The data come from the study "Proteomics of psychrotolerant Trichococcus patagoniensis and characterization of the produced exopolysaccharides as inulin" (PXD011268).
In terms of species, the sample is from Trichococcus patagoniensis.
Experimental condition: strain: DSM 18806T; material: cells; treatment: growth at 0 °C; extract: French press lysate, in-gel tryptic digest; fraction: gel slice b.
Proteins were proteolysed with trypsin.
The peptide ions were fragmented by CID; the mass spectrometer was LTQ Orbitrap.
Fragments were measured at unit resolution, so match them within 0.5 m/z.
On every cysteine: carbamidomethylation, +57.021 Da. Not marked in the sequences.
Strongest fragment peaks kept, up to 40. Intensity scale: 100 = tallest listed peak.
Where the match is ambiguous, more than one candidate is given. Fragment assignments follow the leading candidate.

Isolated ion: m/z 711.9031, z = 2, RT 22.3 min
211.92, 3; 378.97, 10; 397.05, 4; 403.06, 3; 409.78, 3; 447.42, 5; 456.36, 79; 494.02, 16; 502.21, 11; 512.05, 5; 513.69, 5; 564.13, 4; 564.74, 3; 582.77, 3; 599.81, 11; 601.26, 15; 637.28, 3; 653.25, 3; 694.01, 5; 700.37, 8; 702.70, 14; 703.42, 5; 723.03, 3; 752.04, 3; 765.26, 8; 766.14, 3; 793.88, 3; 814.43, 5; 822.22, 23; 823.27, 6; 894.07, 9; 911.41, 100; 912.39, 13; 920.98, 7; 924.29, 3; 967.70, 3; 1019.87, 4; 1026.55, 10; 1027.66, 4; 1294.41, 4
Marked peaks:
b(4)-H2O 378.97
b(4) 397.05
y(3) 403.06
y(8)^2 456.36
b(5)-H2O 494.02
y(4) 502.21
b(5) 512.05
y(9)^2 513.69
y(10)^2 564.13
y(11)^2 599.81
y(5) 601.26
y(6) 700.37
parent-H2O^2 702.70
y(7) 814.43
b(8) 822.22
b(8) isotope 823.27
y(8) 911.41
y(8) isotope 912.39
y(9) 1026.55
y(9) isotope 1027.66
ID: (pyro)-QLATDPNVVVQKK
Reliability: 0.99
Error: +2.7 ppm
Explained intensity: 81%
Backbone bonds with an ion: 9 of 12
From protein: Peptide/nickel transport system substrate-binding protein/oligopeptide transport system substrate-binding protein (C8U37_10839, A0A2T5IKX0)
Position in protein: 283-295
Organism: Trichococcus patagoniensis
Precursor neutral mass: 1421.792 Da
Order not shown by the fragments: Q1-L2, Q11-K13